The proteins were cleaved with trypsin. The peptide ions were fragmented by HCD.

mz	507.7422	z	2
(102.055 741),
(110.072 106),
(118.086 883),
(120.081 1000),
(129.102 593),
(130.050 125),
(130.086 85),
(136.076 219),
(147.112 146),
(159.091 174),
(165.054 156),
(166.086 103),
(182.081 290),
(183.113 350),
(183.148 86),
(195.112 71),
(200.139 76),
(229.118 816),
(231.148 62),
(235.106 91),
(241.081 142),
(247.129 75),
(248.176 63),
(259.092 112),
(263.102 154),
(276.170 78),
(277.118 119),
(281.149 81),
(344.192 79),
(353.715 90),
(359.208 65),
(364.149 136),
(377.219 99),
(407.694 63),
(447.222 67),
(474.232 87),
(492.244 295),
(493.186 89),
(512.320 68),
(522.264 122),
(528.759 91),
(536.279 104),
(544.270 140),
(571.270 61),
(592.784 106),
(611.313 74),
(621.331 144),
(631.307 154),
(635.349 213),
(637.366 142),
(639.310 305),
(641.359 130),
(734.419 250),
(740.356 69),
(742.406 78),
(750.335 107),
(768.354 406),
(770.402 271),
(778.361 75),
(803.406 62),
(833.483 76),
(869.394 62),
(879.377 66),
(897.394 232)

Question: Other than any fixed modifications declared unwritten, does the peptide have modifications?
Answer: No, none.

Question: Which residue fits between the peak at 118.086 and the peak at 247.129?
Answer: Difference 129.043, in line with glutamate (E) (residue mass 129.043).

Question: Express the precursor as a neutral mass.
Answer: 1013.470 Da, found by subtracting 1.00728 from the m/z and multiplying the difference by 2.

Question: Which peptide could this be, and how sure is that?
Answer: KFTDFEEV - firm, 99%

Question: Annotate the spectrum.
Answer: 102.055 = Imm-E | 118.086 = y1 | 120.081 = Imm-F | 229.118 = y2-H2O | 247.129 = y2 | 248.176 = a2 | 276.170 = b2 | 359.208 = b3-H2O | 364.149 = FTD internal | 377.219 = b3 | 474.232 = b4-H2O | 492.244 = b4 | 611.313 = a5 | 639.310 = b5 | 740.356 = a6 | 750.335 = b6-H2O | 768.354 = b6 | 879.377 = b7-H2O | 897.394 = b7

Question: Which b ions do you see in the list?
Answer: b2, b3, b4, b5, b6 and b7.

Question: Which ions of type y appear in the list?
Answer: y1 and y2.

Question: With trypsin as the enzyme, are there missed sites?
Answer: 1 left uncut: after K1.

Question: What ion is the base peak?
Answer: You are looking at Imm-F at m/z 120.081, which corresponds to the immonium ion of phenylalanine.